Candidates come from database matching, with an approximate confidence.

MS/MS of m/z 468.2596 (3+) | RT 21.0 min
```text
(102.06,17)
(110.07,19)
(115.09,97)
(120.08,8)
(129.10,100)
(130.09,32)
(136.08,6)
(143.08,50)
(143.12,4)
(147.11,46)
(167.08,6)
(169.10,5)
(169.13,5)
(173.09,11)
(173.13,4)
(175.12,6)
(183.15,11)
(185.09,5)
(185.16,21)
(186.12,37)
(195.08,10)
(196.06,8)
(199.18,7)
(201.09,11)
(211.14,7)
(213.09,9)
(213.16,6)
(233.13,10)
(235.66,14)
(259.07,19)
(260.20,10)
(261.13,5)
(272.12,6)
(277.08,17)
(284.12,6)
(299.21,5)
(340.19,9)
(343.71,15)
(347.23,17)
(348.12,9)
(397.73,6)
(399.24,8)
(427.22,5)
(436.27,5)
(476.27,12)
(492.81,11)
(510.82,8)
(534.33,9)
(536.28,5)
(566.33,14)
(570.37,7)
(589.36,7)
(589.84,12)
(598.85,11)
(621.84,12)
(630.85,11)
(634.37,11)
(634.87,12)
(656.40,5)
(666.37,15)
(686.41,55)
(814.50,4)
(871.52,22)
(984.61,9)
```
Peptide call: AAQ[Deamidated]M[Oxidation]LGKPIESLK
ID confidence: 0.99
Calculated mass: 1401.7538 Da; Cleavages seen: 12 of 12; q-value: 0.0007; Species: Acetivibrio thermocellus; Measured neutral mass: 1401.757 Da; Stretches of unproven order: none
Peak identities: 129.10 (y1-H2O), 115.09 (a2), 686.41 (y6), 143.08 (b2), 147.11 (y1), 186.12 (internal GK), 130.09 (y1-NH3), 871.52 (y8), 102.06 (Imm-E), 277.08 (internal Q[Deamidated]M[Oxidation]), 347.23 (y3), 666.37 (y12²⁺), 343.71 (y6²⁺), 566.33 (y10²⁺), 634.87 (y12-CH4SO²⁺ isotope), 476.27 (y4), 621.84 (y11-H2O²⁺), 201.09 (internal AQ[Deamidated]), 173.09 (internal AQ[Deamidated]-CO), 492.81 (y9²⁺), 630.85 (y11²⁺), 598.85 (y11-CH4SO²⁺), 634.37 (y12-CH4SO²⁺), 183.15 (internal PI-CO), 260.20 (y2), 233.13 (internal M[Oxidation]L-CO), 348.12 (internal AQ[Deamidated]M[Oxidation]), 340.19 (internal PIE), 984.61 (y9), 534.33 (y10-CH4SO²⁺), 211.14 (internal PI), 589.36 (y5), 272.12 (b3), 436.27 (y8²⁺), 427.22 (internal PIES), 261.13 (internal M[Oxidation]L), 299.21 (internal LGK), 814.50 (y7)

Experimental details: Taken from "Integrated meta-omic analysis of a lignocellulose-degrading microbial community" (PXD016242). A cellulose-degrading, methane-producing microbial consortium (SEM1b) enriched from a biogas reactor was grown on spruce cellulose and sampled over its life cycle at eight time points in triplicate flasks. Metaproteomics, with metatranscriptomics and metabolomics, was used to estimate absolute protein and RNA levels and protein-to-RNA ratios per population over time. Sample conditions: organism: SEM1b microbial consortium (Ruminiclostridium thermocellum, Coprothermobacter proteolyticus, Methanothermobacter thermautotrophicus and others); material: cells from culture; medium: spruce cellulose medium; time: 23 h. Proteins were digested with trypsin. Spectra were recorded on Q Exactive using HCD fragmentation.